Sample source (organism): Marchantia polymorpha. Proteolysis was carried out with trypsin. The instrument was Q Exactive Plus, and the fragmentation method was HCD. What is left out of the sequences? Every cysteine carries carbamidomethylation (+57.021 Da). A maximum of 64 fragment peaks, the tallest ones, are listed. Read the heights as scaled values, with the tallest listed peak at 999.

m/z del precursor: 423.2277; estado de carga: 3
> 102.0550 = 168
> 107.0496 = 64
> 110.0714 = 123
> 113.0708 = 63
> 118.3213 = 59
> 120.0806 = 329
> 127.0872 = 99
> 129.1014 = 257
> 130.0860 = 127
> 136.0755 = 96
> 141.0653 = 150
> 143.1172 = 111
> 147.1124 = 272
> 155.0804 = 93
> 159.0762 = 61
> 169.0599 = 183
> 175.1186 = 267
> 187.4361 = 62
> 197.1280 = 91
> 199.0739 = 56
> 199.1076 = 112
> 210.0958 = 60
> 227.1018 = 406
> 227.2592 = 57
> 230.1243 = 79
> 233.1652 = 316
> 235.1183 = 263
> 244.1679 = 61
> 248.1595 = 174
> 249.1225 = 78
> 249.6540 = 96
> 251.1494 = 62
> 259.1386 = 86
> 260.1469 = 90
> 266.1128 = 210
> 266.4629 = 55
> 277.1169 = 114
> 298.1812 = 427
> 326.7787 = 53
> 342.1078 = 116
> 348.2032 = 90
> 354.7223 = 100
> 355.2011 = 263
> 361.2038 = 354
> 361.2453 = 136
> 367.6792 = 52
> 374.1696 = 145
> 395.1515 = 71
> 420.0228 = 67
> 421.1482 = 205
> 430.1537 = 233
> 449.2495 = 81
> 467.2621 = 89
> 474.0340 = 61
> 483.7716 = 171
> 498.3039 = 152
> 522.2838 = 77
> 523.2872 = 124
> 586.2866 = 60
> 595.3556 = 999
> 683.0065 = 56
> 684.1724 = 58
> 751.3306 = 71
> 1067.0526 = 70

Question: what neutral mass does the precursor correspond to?
In daltons, 1266.661, from (m/z − 1.00728) × 3.

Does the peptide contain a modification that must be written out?
No, there is none to report.

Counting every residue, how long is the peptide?
The peptide is 11 residues long.

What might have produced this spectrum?
EGPEFIPHLTK - high, 99%

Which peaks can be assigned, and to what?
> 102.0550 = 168 [a1]
> 107.0496 = 64 [unknown]
> 110.0714 = 123 [imm. H]
> 113.0708 = 63 [unknown]
> 118.3213 = 59 [unknown]
> 120.0806 = 329 [imm. F]
> 127.0872 = 99 [int. GP-CO]
> 129.1014 = 257 [y1-H2O]
> 130.0860 = 127 [y1-NH3]
> 136.0755 = 96 [unknown]
> 141.0653 = 150 [unknown]
> 143.1172 = 111 [unknown]
> 147.1124 = 272 [y1]
> 155.0804 = 93 [int. GP]
> 159.0762 = 61 [a2]
> 169.0599 = 183 [b2-H2O]
> 175.1186 = 267 [unknown]
> 187.4361 = 62 [unknown]
> 197.1280 = 91 [unknown]
> 199.0739 = 56 [unknown]
> 199.1076 = 112 [int. PE-CO]
> 210.0958 = 60 [unknown]
> 227.1018 = 406 [int. PE]
> 227.2592 = 57 [unknown]
> 230.1243 = 79 [unknown]
> 233.1652 = 316 [unknown]
> 235.1183 = 263 [int. PH]
> 244.1679 = 61 [unknown]
> 248.1595 = 174 [y2]
> 249.1225 = 78 [int. EF-CO]
> 249.6540 = 96 [y4++]
> 251.1494 = 62 [int. HL]
> 259.1386 = 86 [unknown]
> 260.1469 = 90 [unknown]
> 266.1128 = 210 [b3-H2O]
> 266.4629 = 55 [unknown]
> 277.1169 = 114 [int. EF]
> 298.1812 = 427 [y5++]
> 326.7787 = 53 [unknown]
> 342.1078 = 116 [unknown]
> 348.2032 = 90 [int. IPH]
> 354.7223 = 100 [y6++]
> 355.2011 = 263 [unknown]
> 361.2038 = 354 [y9+++]
> 361.2453 = 136 [y3]
> 367.6792 = 52 [unknown]
> 374.1696 = 145 [int. PEF]
> 395.1515 = 71 [b4-H2O]
> 420.0228 = 67 [unknown]
> 421.1482 = 205 [unknown]
> 430.1537 = 233 [unknown]
> 449.2495 = 81 [int. PHLT]
> 467.2621 = 89 [unknown]
> 474.0340 = 61 [unknown]
> 483.7716 = 171 [y8-H2O++]
> 498.3039 = 152 [y4]
> 522.2838 = 77 [unknown]
> 523.2872 = 124 [unknown]
> 586.2866 = 60 [unknown]
> 595.3556 = 999 [y5]
> 683.0065 = 56 [unknown]
> 684.1724 = 58 [unknown]
> 751.3306 = 71 [unknown]
> 1067.0526 = 70 [unknown]